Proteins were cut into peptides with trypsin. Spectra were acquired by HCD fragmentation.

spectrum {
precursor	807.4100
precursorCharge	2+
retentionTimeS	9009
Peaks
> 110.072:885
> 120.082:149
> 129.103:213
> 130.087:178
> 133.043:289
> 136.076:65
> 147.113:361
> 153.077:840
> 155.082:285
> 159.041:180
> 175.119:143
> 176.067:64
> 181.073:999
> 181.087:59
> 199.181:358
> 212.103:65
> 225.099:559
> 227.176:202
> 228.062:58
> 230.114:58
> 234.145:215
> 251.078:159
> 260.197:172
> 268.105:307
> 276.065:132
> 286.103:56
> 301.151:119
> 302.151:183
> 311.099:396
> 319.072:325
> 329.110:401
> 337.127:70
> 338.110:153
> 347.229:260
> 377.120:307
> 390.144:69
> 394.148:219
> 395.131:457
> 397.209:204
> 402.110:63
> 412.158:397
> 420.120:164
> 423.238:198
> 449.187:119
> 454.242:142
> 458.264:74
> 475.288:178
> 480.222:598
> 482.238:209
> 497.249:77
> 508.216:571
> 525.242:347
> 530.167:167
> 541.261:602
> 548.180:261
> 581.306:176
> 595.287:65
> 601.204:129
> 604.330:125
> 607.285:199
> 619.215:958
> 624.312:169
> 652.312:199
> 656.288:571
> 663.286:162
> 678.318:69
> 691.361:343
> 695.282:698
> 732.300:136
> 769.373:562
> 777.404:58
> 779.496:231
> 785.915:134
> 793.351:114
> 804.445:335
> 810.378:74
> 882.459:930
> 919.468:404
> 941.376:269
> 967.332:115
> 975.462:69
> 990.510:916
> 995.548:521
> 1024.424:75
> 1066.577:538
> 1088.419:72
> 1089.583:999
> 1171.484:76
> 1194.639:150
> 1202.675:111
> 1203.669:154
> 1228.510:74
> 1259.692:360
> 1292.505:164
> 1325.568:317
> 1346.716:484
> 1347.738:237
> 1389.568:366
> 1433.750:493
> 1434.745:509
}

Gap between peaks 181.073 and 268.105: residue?
The gap equals 87.032 and corresponds to serine (S), which has a residue mass of 87.032.

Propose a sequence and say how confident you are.
  (carb)-HSSGIVADLSEQSLK	0.99

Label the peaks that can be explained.
110.072 = immonium H, 129.103 = y1-H2O, 130.087 = y1-NH3, 147.113 = y1, 153.077 = a1, 181.073 = b1, 260.197 = y2, 268.105 = b2, 337.127 = b3-H2O, 347.229 = y3, 394.148 = b4-H2O, 412.158 = b4, 458.264 = y4-NH3, 475.288 = y4, 497.249 = a5, 525.242 = b5, 604.330 = y5, 624.312 = b6, 691.361 = y6, 804.445 = y7, 810.378 = b8, 919.468 = y8, 990.510 = y9, 1089.583 = y10, 1202.675 = y11, 1203.669 = y11 iso1, 1259.692 = y12, 1346.716 = y13, 1433.750 = y14, 1434.745 = y14 iso1

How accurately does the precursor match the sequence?
Theory gives m/z 807.4101; the error is then -0.1 ppm.

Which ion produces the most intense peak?
mz=181.073; ion=b1; description=the first residue (H), charge 1+

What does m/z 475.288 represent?
m/z 475.288 is labelled y4, which refers to the last 4 residues (QSLK), charge 1+.